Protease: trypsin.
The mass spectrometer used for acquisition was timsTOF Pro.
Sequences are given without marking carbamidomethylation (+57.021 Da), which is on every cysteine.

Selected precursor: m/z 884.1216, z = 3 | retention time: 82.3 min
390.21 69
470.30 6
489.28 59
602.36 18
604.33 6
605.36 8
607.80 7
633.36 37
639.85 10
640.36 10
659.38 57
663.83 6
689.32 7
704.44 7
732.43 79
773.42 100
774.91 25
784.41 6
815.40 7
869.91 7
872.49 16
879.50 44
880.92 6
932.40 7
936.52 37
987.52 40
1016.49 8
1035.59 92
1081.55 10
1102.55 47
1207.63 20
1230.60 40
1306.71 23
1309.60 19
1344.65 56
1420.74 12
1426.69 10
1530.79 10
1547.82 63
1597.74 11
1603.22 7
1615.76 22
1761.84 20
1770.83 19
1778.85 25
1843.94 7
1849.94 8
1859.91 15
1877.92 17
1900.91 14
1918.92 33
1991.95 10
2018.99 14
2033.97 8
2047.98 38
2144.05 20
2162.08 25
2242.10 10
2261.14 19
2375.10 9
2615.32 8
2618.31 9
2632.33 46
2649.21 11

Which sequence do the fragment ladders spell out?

The precursor ion at m/z 884.1216 carries charge 3+, so its neutral mass is 2649.343 Da.

y ions: C-terminus first, starting mass water plus a proton (19.018):
y? 390.21: +371.19 = residues not identified by this step
y? 489.28: +99.07 = V
y? 602.36: +113.08 = L/I
y? 659.38: +57.02 = G
y? 773.42: +114.04 = N
y? 872.49: +99.07 = V
y? 987.52: +115.03 = D
y? 1102.55: +115.03 = D
y? 1230.60: +128.05 = Q
y? 1344.65: +114.05 = N
y? 1615.76: +271.11 = maybe D + R; order not shown
y? 1918.92: +303.16 = maybe F + R; order not shown
Whole peptide (MH+) minus the last y ion: 731.43 = residues not identified by this step

The b ladder begins at 1.007 (a proton) and is read from the N-terminus:
b? 470.30: +469.29 = residues not identified by this step
b? 633.36: +163.06 = Y
b? 732.43: +99.07 = V
b? 879.50: +147.07 = F
b? 936.52: +57.02 = G
b? 1035.59: +99.07 = V
b? 1207.63: +172.04 = maybe D + G; order not shown
b? 1306.71: +99.08 = V
b? 1420.74: +114.03 = N
b? 1778.85: +358.11 = residues not identified by this step
b? 1877.92: +99.07 = V
b? 1991.95: +114.03 = N
b? 2261.14: +269.19 = maybe L/I + R; order not shown
From the last b ion to the whole peptide (MH+ - H2O): 371.20 = residues not identified by this step

Putting the steps together: <469.29>YVFGV<172.04>VNQDDVNGLV<371.19>. This is not a full sequence. Each L may be isoleucine.

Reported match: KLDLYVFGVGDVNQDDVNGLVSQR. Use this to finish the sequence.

KLDL accounts for the 469.29 gap (calc. 469.290).
GD accounts for the 172.04 gap (calc. 172.048).
SQR accounts for the 371.19 gap (calc. 371.192).
Total: 2649.340 Da calculated, 2649.343 Da from the precursor.

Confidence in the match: very strong
Annotated peaks:
- 390.21: y3 +SQR
- 489.28: y4 +V
- 602.36: y5 +L
- 659.38: y6 +G
- 773.42: y7 +N
- 872.49: y8 +V
- 987.52: y9 +D
- 1102.55: y10 +D
- 1230.60: y11 +Q
- 1344.65: y12 +N
- 1615.76: y15 +GDV
- 1918.92: y18 +FGV
- 470.30: b4
- 633.36: b5 +Y
- 732.43: b6 +V
- 879.50: b7 +F
- 936.52: b8 +G
- 1035.59: b9 +V
- 1207.63: b11 +GD
- 1306.71: b12 +V
- 1420.74: b13 +N
- 774.91: b14++ +Q
- 1778.85: b16 +DD
- 1877.92: b17 +V
- 1991.95: b18 +N
- 2162.08: b20 +GL
- 2261.14: b21 +V
- 1426.69: y13-NH3
- 1900.91: y18-H2O
- 1530.79: b14-H2O
- 1761.84: b16-NH3
- 880.92: b16-H2O++
- 1859.91: b17-H2O
- 1016.49: b19-NH3++
- 2144.05: b20-H2O
- 605.36: a5
- 1849.94: a17